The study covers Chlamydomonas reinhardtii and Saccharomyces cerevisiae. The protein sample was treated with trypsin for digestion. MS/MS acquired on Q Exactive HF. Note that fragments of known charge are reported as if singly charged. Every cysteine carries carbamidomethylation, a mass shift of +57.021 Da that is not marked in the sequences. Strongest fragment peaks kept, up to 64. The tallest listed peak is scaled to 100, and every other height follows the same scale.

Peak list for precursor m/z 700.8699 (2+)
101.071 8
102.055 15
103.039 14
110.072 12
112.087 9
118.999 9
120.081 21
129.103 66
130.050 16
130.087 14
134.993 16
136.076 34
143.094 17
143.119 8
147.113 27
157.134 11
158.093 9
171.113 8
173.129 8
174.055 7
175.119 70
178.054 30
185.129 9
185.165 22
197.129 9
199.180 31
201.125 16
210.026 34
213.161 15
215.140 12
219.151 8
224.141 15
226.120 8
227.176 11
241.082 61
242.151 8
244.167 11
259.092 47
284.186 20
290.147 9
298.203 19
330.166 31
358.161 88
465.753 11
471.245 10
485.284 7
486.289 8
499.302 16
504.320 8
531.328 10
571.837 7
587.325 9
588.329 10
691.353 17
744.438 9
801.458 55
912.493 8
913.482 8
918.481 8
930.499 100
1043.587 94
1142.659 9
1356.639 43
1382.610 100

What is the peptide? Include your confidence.
#1 (+42.01)-SEVIEGNVKIDR: 0.99

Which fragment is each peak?
m/z 930.499: y8
m/z 1043.587: y9
m/z 358.161: b3
m/z 175.119: y1
m/z 241.082: b2-H2O
m/z 801.458: y7
m/z 259.092: b2
m/z 330.166: a3
m/z 185.165: internal-VI-CO
m/z 130.050: b1
m/z 213.161: internal-VI
m/z 102.055: a1
m/z 465.753: y8²⁺
m/z 531.328: y4
m/z 471.245: b4
m/z 1142.659: y10
m/z 290.147: y2
m/z 158.093: y1-NH3
m/z 112.087: imm R-NH3
m/z 744.438: y6
m/z 912.493: y8-H2O
m/z 913.482: y8-NH3
m/z 571.837: y10²⁺

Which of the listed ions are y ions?
y1, y2, y4, y6, y7, y8, y9 and y10.